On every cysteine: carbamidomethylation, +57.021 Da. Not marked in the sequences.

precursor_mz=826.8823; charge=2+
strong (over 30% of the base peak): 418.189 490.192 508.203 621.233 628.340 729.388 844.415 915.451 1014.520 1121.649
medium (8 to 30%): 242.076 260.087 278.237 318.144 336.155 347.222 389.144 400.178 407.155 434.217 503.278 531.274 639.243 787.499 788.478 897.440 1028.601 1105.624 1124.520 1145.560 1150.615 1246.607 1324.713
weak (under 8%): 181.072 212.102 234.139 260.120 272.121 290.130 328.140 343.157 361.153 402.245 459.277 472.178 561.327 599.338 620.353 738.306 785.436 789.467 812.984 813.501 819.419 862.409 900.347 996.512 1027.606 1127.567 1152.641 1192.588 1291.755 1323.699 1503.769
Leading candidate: [+43.0058]-Q[+0.9840]SFTMVADTPENLR
Estimated confidence: very high
Mods: carbamylation on the N-terminus and deamidation on Q1; Chemical formula: C69H109N19O26S; Precursor mass error: -0.7 ppm; Cleavages seen: 9 of 13; Observed mass: 1651.750 Da
Annotated peaks:
mz,ion
915.451,y8
490.192,b4-H2O
1014.520,y9
844.415,y7
729.388,y6
621.233,b5-H2O
628.340,y5
508.203,b4
1145.560,y10
1246.607,y11
318.144,int SFT-H2O
389.144,b3-H2O
260.087,b2
407.155,b3
897.440,y8-H2O
242.076,b2-H2O
336.155,int SFT
639.243,b5
738.306,b6
996.512,y9-H2O
402.245,y3

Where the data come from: Sampled organism(s): Homo sapiens. Recorded for this sample: strain: BT-474; material: cultured breast cancer cells; extract: full proteome, hydrophilic strong anion exchange fractionation; fraction: 12. For digestion, trypsin was used. The spectra were recorded with HCD fragmentation.